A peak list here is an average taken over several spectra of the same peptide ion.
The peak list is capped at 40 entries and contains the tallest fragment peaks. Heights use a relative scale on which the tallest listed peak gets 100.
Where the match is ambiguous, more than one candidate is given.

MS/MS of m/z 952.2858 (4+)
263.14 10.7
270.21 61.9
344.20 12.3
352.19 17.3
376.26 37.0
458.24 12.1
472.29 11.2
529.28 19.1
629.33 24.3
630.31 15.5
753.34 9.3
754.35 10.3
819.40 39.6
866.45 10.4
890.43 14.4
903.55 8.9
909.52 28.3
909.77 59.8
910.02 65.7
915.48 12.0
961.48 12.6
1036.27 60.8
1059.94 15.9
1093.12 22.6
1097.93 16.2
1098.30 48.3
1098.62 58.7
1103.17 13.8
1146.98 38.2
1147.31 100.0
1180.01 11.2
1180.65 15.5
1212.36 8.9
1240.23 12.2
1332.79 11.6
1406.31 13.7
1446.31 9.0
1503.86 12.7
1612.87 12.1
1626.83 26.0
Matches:
#1 GIPVFN[+0.9840]APFSNTRSVAELVIGELLLLLRGVPEANAK (0.30)
#2 GIPVFNAPFSN[+0.9840]TRSVAELVIGELLLLLRGVPEANAK (0.25)
#3 anything else (0.45)
These differ only in where the modification sits.
Labelled peaks (top candidate):
263.14 10.7 = none
270.21 61.9 = none
344.20 12.3 = PVF internal
352.19 17.3 = none
376.26 37.0 = none
458.24 12.1 = none
472.29 11.2 = none
529.28 19.1 = none
629.33 24.3 = b6
630.31 15.5 = none
753.34 9.3 = none
754.35 10.3 = none
819.40 39.6 = none
866.45 10.4 = none
890.43 14.4 = none
903.55 8.9 = y17++
909.52 28.3 = none
909.77 59.8 = y34++++
910.02 65.7 = y34++++ M+1
915.48 12.0 = none
961.48 12.6 = none
1036.27 60.8 = y29+++
1059.94 15.9 = b30+++
1093.12 22.6 = none
1097.93 16.2 = none
1098.30 48.3 = none
1098.62 58.7 = none
1103.17 13.8 = none
1146.98 38.2 = none
1147.31 100.0 = y32+++
1180.01 11.2 = none
1180.65 15.5 = none
1212.36 8.9 = none
1240.23 12.2 = none
1332.79 11.6 = none
1406.31 13.7 = none
1446.31 9.0 = none
1503.86 12.7 = none
1612.87 12.1 = none
1626.83 26.0 = none

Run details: Species sampled: Escherichia coli. Frag. method: HCD.